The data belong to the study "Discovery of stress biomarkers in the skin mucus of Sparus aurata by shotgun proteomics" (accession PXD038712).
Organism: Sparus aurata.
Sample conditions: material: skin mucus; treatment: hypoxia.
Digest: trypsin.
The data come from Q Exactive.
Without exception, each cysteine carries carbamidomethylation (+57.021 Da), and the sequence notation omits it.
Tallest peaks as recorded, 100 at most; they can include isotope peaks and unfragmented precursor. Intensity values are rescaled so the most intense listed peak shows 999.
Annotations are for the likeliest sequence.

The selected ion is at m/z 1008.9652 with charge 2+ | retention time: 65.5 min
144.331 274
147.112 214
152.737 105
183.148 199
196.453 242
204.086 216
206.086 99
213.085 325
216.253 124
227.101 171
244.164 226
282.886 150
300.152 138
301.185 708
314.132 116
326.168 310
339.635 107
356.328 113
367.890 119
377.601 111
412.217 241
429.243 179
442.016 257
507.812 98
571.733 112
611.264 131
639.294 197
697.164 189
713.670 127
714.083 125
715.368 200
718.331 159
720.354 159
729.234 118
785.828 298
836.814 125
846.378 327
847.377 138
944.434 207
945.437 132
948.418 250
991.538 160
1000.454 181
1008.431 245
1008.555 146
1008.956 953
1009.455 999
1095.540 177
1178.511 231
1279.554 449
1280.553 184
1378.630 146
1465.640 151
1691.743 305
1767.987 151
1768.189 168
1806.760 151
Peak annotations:
147.112,y1 +K
301.185,y3 +PG
429.243,y4 +Q
718.331,y7 +SSD
948.418,y9 +TE
1178.511,y11 +TE
1279.554,y12 +T
1378.630,y13 +V
1691.743,y16 +PES
846.378,y16²⁺
1806.760,y17 +D
326.168,b3 +LPD
639.294,b6 +PES
412.217,y4-NH3
720.354,b7-H2O
183.148,a2
1000.454,p-NH3²⁺
1008.956,p²⁺
213.085,int(PD)
227.101,int(PE)
314.132,int(PES)
1009.455,p²⁺+i
1280.553,y12+i
Hits:
1) LPDPESVTTETESSDQPGK: firm, 99%
Elemental formula: C83H133N21O37
Theoretical neutral mass: 2015.9171 Da
Intensity explained: 57%
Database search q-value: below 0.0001
Protein match: Nuclear cap-binding protein subunit 3 (NCBP3, A0A671UY29)
Position in protein: 181-199
Species: Sparus aurata
Observed mass: 2015.916 Da